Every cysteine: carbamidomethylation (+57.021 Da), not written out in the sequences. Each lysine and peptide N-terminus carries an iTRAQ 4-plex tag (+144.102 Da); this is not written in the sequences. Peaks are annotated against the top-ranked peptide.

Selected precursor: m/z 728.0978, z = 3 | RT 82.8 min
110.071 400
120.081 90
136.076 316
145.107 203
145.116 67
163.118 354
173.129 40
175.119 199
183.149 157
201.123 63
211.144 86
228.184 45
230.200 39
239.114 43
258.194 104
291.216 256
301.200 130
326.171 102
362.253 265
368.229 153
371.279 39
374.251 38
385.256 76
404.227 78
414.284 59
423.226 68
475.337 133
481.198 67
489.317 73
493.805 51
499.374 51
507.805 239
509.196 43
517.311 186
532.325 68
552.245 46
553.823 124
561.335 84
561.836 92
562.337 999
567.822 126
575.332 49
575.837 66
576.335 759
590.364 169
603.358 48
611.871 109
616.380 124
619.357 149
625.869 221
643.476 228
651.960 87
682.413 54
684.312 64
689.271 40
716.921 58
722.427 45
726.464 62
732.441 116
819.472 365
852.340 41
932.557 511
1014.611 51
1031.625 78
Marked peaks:
mz,ion
175.119,y1
385.256,y3
532.325,y4
619.357,y5
732.441,y6
819.472,y7
932.557,y8
1031.625,y9
258.194,b1
371.279,b2
643.476,b3
1014.611,b6
507.805,b6^2+
576.335,b7^2+
625.869,b8^2+
682.413,b9^2+
368.229,y3-NH3
575.837,y10-H2O^2+
362.253,b4-NH3^2+
567.822,b7-NH3^2+
716.921,b10-H2O^2+
230.200,a1
722.427,precursor-NH3^3+
173.129,int LS-CO
183.149,int PI-CO
201.123,int LS
211.144,int PI
509.196,int PCNH
110.071,imm(H)
120.081,imm(F)
145.107,whole tag
Ranking:
1) IIKPCNHVLSLSFPIR (99%)
Modifications: only the fixed ones | Calculated monoisotopic mass: 2181.2700 Da | Precursor mass error: +0.7 ppm | Cleavages seen: 12 of 15

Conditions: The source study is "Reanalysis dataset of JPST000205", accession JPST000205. The sample originates from Homo sapiens. Experimental condition: strain: HCT116; material: cells; health: colorectal cancer; itraq mix: metastatic clone (116, 117) vs non-metastatic parent clone (114, 115). Digestion enzyme: trypsin. Mass spectrometer used: LTQ Orbitrap Velos.